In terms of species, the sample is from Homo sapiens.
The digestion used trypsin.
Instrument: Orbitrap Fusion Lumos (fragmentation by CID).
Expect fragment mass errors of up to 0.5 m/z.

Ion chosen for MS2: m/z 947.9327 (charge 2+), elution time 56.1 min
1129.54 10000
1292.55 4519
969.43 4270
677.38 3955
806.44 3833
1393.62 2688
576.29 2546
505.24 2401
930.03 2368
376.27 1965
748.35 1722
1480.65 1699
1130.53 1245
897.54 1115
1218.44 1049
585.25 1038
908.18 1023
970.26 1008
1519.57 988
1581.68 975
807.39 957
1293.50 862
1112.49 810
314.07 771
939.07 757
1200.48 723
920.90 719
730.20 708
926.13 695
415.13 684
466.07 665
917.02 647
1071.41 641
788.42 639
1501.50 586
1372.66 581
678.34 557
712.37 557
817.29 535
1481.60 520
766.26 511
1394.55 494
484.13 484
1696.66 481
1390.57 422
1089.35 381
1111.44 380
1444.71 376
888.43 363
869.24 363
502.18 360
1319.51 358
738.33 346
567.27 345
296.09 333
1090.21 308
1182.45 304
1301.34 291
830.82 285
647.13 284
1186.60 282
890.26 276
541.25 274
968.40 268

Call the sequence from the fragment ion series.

With m/z 947.9327 and charge 2+, the precursor has a neutral mass of 1893.851 Da.

y ions: C-terminus first, starting mass water plus a proton (19.018):
y1 376.27: +357.25 = K(+229.16)
y2 505.24: +128.97 = E
y3 576.29: +71.05 = A
y4 677.38: +101.09 = T
y5 806.44: +129.06 = E
y6 969.43: +162.99 = Y
y7 1129.54: +160.11 = C(+57.02)
y8 1292.55: +163.01 = Y
y9 1393.62: +101.07 = T
y10 1480.65: +87.03 = S
y11 1581.68: +101.03 = T
y12 1696.66: +114.98 = D
The gap from the last y ion to the whole peptide (MH+) is 198.20, which corresponds to a gap that fits P + T, or V + V (order open)

Here is the b series, read from the N-terminus and starting from a proton (1.007):
b ion 314.07: +313.06 = a stretch that the mass alone does not identify
b ion 415.13: +101.06 = T
b ion 502.18: +87.05 = S
b ion 766.26: +264.08 = a gap that fits T + Y (order open)
b ion 1089.35: +323.09 = a gap that fits C(+57.02) + Y, or H + W (order open)
b ion 1218.44: +129.09 = E
b ion 1319.51: +101.07 = T
b ion 1390.57: +71.06 = A
b ion 1519.57: +129.00 = E
(MH+ - H2O) less the final b ion: 357.28 = K(+229.16)

So far the sequence reads [198.20 Da]DTSTYC[Carbamidomethyl]YETAEK[TMT6plex], with masses in place of the unread parts.

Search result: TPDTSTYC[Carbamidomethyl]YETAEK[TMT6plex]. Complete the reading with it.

198.20 Da is TP, whose residues add up to 198.100.
Its calculated mass is 1893.851 Da, and the precursor gives 1893.851.

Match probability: 99%
Peak labels: 296.09 b3-18 | 314.07 b3 | 376.27 y1 | 415.13 b4 | 484.13 b5-18 | 502.18 b5 | 505.24 y2 | 576.29 y3 | 585.25 b6-18 | 677.38 y4 | 678.34 y4 13C | 738.33 a7 | 748.35 b7-18 | 766.26 b7 | 788.42 y5-18 | 806.44 y5 | 807.39 y5 13C | 897.54 y13^2 | 908.18 b8-18 | 939.07 precursor-18^2 | 969.43 y6 | 970.26 y6 13C | 1071.41 b9-18 | 1089.35 b9 | 1090.21 b9 13C | 1111.44 y7-18 | 1112.49 y7-17 | 1129.54 y7 | 1130.53 y7 13C | 1200.48 b10-18 | 1218.44 b10 | 1292.55 y8 | 1293.50 y8 13C | 1319.51 b11 | 1372.66 b12-18 | 1390.57 b12 | 1393.62 y9 | 1394.55 y9 13C | 1480.65 y10 | 1481.60 y10 13C | 1501.50 b13-18 | 1519.57 b13 | 1581.68 y11 | 1696.66 y12